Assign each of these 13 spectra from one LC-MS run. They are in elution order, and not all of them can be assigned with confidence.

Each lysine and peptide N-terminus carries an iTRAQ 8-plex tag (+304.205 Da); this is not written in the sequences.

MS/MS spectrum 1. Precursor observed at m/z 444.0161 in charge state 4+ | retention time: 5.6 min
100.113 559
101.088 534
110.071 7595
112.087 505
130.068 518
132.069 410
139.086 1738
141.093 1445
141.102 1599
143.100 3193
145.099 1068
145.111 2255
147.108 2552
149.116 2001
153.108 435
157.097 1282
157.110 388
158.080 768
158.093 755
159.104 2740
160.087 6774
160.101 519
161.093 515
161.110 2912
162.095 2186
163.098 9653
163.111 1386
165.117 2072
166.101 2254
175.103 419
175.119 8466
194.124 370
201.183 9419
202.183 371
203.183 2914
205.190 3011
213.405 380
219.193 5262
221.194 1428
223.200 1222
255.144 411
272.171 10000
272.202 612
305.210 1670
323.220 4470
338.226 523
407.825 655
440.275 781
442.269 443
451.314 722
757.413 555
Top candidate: no peptide assigned

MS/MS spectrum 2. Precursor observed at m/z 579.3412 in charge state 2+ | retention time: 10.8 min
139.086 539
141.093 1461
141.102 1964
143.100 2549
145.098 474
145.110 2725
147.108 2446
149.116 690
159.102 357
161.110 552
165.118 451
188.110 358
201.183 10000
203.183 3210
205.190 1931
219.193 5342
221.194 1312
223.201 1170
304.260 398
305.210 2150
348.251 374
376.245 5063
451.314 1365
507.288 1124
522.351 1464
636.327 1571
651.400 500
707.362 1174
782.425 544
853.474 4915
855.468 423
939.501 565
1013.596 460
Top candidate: none found

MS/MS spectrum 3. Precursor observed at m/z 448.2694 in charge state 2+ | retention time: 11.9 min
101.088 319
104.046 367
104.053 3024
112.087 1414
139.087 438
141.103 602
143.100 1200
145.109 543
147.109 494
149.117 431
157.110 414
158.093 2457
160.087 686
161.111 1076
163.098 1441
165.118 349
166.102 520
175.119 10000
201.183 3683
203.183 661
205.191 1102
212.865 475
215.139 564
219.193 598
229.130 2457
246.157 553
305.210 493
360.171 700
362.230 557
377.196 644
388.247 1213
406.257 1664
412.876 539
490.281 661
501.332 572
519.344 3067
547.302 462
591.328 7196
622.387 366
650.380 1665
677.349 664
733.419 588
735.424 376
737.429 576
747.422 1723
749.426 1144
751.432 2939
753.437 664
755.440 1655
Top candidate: no confident match

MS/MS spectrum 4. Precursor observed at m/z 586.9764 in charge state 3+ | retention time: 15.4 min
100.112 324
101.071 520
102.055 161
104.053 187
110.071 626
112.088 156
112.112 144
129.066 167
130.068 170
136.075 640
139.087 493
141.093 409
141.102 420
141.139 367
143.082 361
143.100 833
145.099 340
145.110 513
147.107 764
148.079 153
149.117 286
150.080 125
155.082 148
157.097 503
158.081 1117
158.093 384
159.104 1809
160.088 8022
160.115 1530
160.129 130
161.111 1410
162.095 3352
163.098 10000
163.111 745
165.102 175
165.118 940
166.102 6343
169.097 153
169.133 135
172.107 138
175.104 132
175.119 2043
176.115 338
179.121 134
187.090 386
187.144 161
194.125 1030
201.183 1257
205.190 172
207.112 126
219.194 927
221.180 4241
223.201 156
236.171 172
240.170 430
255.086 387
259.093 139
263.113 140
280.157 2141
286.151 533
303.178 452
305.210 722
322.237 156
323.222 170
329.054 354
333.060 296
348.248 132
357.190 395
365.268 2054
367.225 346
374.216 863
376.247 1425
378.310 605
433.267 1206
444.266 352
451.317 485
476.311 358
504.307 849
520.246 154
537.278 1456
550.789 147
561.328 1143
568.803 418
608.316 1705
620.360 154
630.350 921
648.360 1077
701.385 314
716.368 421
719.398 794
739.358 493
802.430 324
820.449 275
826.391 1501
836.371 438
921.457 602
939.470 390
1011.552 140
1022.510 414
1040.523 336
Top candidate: unknown

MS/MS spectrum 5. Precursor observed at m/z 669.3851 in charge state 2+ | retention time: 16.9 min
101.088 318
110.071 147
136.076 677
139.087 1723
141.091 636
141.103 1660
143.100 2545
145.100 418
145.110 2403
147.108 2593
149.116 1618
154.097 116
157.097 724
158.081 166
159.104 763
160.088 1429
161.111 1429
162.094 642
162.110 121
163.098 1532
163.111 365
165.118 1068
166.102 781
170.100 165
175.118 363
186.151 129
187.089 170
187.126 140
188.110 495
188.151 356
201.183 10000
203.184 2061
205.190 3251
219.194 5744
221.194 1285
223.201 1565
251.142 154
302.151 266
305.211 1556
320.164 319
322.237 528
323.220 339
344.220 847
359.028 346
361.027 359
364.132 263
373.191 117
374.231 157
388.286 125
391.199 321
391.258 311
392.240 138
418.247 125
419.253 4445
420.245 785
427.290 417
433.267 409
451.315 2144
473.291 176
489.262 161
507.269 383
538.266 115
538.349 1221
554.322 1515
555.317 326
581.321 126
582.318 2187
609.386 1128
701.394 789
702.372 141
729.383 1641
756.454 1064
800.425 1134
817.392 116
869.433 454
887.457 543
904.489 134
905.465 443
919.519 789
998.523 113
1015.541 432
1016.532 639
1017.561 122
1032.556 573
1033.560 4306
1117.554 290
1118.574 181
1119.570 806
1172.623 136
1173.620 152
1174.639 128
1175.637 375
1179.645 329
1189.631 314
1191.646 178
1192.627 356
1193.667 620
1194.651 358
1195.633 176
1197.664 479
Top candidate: none found

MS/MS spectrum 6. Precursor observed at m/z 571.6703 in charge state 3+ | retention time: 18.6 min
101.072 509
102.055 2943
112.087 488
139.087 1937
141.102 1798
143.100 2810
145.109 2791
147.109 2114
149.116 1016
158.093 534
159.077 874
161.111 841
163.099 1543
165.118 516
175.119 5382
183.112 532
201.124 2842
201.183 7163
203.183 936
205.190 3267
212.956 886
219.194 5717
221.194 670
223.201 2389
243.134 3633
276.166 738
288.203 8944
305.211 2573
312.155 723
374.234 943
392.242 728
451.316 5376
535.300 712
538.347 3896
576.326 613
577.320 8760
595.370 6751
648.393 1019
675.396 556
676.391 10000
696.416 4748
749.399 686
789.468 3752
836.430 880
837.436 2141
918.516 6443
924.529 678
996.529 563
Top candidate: no confident match

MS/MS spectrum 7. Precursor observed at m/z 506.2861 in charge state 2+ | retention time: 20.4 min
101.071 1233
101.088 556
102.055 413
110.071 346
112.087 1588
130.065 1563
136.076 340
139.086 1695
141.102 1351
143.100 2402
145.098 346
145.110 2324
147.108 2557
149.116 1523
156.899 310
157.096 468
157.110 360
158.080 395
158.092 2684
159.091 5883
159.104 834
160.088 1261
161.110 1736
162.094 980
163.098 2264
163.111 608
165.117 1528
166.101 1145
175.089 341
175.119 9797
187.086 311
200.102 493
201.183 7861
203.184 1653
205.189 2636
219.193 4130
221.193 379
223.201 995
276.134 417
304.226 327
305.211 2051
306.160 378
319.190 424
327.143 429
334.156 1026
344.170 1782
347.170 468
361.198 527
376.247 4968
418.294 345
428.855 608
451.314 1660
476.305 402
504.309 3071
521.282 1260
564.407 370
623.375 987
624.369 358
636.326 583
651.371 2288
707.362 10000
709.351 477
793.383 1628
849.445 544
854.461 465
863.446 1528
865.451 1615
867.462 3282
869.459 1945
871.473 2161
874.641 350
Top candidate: no reliable match

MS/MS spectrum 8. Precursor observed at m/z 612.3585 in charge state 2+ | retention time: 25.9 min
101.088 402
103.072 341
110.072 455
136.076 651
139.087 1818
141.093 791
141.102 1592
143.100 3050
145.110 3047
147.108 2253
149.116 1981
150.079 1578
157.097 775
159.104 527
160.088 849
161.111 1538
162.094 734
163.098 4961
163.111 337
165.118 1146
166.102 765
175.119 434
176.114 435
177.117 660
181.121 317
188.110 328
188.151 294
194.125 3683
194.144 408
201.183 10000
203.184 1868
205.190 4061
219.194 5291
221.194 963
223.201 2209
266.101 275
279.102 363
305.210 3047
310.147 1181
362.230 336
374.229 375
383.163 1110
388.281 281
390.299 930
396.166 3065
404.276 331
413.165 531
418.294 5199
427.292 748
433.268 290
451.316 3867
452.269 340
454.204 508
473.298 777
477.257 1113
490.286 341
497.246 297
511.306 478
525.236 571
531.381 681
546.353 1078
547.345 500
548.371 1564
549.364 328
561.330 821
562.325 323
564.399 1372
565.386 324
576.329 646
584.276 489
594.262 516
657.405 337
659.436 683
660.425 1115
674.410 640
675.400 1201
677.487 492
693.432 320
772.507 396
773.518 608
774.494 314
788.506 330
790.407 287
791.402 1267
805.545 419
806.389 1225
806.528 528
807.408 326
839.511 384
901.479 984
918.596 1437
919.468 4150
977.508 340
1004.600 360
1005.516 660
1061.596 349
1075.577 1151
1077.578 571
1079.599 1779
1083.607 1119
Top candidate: no confident match

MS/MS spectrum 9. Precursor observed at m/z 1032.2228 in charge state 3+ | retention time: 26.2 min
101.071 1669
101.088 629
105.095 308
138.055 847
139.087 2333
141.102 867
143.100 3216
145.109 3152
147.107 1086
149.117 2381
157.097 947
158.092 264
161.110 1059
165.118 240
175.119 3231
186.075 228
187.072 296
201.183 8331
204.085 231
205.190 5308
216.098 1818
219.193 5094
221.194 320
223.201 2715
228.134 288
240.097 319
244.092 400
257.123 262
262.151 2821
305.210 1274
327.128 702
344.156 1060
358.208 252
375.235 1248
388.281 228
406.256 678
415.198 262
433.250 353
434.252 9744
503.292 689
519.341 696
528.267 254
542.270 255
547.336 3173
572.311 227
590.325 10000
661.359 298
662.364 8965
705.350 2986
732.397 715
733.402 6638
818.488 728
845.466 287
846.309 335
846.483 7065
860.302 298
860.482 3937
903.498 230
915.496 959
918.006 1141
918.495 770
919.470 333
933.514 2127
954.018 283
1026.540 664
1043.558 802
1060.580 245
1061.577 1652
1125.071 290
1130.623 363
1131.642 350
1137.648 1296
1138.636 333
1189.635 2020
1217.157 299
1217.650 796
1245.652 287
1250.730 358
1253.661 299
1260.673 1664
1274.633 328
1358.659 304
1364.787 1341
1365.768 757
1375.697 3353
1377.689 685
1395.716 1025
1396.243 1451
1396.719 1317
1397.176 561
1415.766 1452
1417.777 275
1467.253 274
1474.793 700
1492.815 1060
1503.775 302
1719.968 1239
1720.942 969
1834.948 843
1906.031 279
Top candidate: none found

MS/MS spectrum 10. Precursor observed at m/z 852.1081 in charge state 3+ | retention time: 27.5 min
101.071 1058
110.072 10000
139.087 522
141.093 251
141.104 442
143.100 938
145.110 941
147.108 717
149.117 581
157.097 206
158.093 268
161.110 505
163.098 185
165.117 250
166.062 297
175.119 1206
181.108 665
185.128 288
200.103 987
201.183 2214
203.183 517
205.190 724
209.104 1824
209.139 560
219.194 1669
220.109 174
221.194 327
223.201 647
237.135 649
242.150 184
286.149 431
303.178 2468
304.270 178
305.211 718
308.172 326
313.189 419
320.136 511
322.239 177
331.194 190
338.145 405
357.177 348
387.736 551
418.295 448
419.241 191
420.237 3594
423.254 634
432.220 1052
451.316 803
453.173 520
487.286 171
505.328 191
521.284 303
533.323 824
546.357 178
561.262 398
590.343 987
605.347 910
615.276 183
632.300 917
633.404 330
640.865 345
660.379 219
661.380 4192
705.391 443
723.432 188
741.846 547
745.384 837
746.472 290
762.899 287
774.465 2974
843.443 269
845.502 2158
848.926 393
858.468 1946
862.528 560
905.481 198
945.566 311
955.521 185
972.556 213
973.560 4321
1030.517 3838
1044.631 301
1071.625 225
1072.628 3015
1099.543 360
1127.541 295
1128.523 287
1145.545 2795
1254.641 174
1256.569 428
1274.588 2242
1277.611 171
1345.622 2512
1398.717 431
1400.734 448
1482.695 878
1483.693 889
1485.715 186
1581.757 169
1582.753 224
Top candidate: no confident match

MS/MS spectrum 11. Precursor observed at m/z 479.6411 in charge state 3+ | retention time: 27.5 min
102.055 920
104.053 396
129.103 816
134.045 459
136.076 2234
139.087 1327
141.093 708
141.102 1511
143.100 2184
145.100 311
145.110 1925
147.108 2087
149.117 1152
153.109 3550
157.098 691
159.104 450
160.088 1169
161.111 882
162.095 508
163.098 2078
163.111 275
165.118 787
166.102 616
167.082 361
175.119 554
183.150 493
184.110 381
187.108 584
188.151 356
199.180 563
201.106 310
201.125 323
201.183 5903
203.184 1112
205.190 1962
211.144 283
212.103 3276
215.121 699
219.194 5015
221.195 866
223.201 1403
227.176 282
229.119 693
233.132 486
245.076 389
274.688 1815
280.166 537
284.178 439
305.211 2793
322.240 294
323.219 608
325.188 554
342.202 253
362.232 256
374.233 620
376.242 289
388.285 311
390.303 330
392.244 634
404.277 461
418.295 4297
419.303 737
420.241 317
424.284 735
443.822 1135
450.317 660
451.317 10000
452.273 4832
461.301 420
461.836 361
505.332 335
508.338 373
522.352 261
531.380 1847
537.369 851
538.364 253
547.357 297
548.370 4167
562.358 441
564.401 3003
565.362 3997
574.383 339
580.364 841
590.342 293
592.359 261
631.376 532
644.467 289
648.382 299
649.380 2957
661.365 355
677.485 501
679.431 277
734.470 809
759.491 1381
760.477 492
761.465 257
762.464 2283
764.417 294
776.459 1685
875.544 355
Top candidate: FIPNLPK, medium, 70%
Fragment matches: 274.69 = y2++ | 305.21 = cleaved tag | 325.19 = internal IPN | 424.28 = a1+ | 451.32 = y1+ | 537.37 = a2+ | 547.36 = b2-H2O+ | 548.37 = y2+ | 565.36 = b2+ | 776.46 = b4+

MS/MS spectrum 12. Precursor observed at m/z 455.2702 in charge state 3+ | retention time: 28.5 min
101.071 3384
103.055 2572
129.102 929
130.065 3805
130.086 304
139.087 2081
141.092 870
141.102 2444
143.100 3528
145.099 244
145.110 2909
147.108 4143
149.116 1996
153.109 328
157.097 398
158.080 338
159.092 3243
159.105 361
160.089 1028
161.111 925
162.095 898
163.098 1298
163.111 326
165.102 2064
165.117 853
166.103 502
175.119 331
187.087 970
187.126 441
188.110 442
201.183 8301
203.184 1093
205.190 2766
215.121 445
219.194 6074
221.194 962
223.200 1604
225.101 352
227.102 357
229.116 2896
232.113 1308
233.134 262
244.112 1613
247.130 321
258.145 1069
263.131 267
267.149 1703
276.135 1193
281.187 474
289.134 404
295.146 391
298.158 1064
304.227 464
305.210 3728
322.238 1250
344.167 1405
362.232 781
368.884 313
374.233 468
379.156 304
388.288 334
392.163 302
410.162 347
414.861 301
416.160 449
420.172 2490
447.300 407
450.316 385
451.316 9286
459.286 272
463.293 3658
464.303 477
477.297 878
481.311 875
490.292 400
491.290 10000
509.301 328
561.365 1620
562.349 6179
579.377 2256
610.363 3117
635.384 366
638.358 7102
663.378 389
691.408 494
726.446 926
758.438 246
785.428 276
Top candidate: no confident match

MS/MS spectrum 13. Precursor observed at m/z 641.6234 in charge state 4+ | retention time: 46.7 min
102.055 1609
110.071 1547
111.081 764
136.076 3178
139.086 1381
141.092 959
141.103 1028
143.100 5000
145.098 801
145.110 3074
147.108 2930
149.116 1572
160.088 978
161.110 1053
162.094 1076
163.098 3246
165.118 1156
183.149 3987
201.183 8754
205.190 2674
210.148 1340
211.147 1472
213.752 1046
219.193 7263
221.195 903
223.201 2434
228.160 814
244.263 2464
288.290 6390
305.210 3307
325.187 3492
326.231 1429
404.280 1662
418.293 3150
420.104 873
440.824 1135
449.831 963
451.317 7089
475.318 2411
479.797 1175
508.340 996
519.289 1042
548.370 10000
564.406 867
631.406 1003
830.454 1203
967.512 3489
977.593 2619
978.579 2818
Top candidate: not identified

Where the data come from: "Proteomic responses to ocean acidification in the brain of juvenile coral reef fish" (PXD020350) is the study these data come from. Organism(s): Acanthochromis polyacanthus. The sample: material: whole brain; time: juvenile, 5 weeks old; extract: protein, tryptic peptides, SCX fractionated; mixed channels: control and elevated CO2 (short-term, long-term, inter-generational) for sensitive and tolerant parental phenotypes. The peptides come from proteins digested with trypsin. What were the spectra measured on? Q Exactive HF.